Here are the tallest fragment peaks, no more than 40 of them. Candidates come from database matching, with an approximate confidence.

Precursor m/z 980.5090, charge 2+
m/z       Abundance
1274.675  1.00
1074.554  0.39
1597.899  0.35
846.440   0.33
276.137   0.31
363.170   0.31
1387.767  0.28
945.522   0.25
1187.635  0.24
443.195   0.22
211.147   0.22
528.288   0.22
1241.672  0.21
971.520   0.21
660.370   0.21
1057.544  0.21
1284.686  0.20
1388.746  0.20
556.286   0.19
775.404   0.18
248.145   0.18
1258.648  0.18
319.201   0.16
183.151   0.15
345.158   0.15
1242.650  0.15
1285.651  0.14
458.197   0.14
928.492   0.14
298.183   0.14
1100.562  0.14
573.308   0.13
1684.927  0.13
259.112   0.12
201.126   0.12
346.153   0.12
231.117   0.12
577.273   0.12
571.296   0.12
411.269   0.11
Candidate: unidentified
Precursor neutral mass: 1959.003 Da

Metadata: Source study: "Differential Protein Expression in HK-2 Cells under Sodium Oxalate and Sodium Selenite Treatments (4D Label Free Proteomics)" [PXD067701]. The material is from Homo sapiens. The protein sample was treated with trypsin for digestion. Recorded with HCD fragmentation (instrument: Q Exactive).